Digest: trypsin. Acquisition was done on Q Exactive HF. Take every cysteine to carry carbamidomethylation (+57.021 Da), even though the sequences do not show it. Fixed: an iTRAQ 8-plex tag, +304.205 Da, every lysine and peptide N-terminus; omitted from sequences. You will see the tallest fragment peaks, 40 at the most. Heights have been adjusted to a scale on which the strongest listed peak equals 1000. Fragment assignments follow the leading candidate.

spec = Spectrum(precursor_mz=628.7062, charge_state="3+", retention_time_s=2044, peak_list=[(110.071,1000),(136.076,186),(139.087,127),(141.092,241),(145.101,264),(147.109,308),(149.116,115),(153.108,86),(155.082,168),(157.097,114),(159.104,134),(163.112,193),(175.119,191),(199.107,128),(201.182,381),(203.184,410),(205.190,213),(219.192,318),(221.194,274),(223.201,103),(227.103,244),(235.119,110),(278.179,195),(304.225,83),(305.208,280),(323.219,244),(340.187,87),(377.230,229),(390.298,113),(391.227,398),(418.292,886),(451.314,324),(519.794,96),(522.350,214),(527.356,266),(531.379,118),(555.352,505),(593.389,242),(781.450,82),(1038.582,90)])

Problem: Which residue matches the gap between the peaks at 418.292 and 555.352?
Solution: The observed gap, 137.060, agrees with the residue mass of histidine (H), 137.059.

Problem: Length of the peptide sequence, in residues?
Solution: Its length is 13 residues.

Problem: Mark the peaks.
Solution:
imm(H) 110.071
GP internal 155.082
GV internal 157.097
PE-28 internal 199.107
PE internal 227.103
HP internal 235.119
b2^2+ 278.179
tag ion 305.208
a1 390.298
b4^2+ 391.227
b1 418.292
y1 451.314
b7^2+ 519.794
y2 522.350
a2 527.356
b2 555.352
y3 593.389
b4 781.450
b7 1038.582

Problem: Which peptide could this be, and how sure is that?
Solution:
#1 LHPELSGPGVAAK: 99%

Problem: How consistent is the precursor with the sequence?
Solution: A theoretical m/z of 628.7103 puts the error at -6.5 ppm.

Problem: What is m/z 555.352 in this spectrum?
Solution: The peak at m/z 555.352 is assigned to b2, which represents the first 2 residues (LH), charge 1+.